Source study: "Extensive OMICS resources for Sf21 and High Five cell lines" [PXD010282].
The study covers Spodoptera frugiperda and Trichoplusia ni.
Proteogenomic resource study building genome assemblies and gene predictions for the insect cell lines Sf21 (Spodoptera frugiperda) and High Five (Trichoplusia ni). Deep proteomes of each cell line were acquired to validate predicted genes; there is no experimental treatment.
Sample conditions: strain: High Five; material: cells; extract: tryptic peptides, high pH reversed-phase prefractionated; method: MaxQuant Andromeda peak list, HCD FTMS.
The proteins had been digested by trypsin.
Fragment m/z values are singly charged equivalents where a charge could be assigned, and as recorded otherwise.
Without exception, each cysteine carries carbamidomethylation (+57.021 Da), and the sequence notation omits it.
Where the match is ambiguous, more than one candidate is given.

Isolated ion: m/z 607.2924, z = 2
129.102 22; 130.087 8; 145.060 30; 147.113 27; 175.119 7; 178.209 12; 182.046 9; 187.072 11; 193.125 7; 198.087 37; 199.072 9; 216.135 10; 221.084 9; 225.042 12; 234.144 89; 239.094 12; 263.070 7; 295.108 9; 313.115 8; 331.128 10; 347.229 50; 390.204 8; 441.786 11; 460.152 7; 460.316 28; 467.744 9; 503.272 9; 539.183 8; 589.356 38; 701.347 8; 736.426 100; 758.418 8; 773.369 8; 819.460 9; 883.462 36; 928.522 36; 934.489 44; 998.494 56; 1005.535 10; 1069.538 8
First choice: GSADM[Oxidation]FELLSK - 99%
Molecular formula: C52H84N12O19S
Theoretical neutral mass: 1212.5696 Da
Precursor error: +0.5 ppm
Matched intensity: 78%
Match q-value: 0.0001
From protein: DNA replication licensing factor MCM3 (LOC113493407, A0A7E5VFW3)
Residues: 289-299
Measured neutral mass: 1212.570 Da
Interpreted peaks:
129.102 → y1-H2O
130.087 → y1-NH3
145.060 → b2
147.113 → y1
187.072 → int AD
198.087 → b3-H2O
216.135 → y2-H2O
234.144 → y2
263.070 → int DM[Oxidation]
313.115 → b4-H2O
331.128 → b4
347.229 → y3
390.204 → int FEL
460.152 → b5-H2O
460.316 → y4
539.183 → int DM[Oxidation]FE
589.356 → y5
736.426 → y6
819.460 → y7-CH4SO
883.462 → y7
934.489 → y8-CH4SO
998.494 → y8
1069.538 → y9